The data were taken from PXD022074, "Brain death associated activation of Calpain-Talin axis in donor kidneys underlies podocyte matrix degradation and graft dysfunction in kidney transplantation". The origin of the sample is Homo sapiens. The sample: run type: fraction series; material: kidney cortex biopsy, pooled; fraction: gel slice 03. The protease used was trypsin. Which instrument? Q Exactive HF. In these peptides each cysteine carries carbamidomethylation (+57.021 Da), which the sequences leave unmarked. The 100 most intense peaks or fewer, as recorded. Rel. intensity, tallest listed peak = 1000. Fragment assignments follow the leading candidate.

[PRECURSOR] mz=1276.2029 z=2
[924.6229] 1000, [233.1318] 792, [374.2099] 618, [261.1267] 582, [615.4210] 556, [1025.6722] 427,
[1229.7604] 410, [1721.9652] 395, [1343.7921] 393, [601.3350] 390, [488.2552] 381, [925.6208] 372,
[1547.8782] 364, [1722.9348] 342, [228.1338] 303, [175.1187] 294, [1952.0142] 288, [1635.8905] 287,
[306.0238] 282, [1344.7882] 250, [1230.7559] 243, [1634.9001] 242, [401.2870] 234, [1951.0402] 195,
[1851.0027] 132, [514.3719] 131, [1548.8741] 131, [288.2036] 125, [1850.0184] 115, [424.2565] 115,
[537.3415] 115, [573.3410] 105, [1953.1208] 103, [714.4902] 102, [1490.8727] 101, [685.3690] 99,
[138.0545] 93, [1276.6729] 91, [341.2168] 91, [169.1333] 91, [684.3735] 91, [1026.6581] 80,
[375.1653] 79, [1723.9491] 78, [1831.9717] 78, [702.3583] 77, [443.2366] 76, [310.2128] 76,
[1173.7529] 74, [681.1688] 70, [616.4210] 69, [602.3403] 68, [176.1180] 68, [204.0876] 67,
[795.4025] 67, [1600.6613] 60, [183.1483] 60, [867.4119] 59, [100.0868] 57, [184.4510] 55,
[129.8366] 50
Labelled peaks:
m/z 175.1187: y1
m/z 288.2036: y2
m/z 401.2870: y3
m/z 514.3719: y4
m/z 615.4210: y5
m/z 714.4902: y6
m/z 924.6229: y8
m/z 1025.6722: y9
m/z 1229.7604: y11
m/z 1343.7921: y12
m/z 1490.8727: y13
m/z 1547.8782: y14
m/z 1721.9652: y16
m/z 1850.0184: y17
m/z 1951.0402: y18
m/z 261.1267: b2
m/z 374.2099: b3
m/z 488.2552: b4
m/z 601.3350: b5
m/z 310.2128: b3-CH4SO
m/z 424.2565: b4-CH4SO
m/z 537.3415: b5-CH4SO
m/z 684.3735: b6-H2O
m/z 685.3690: b6-NH3
m/z 233.1318: a2
m/z 573.3410: a5
m/z 228.1338: LN internal
m/z 341.2168: ILN internal
m/z 602.3403: b5 isotope
m/z 616.4210: y5 isotope
m/z 925.6208: y8 isotope
m/z 1230.7559: y11 isotope
m/z 1344.7882: y12 isotope
m/z 1548.8741: y14 isotope
Likeliest peptide: M[+15.9949]ILNLTQSSGFNGFTPLVTLLLR
Reliability: near certain
Modified residues: oxidation on M1
Calculated mass: 2550.3880 Da
Intensity explained: 76%
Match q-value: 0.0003
Source protein: E3 ubiquitin-protein ligase HUWE1 (HUWE1, Q7Z6Z7)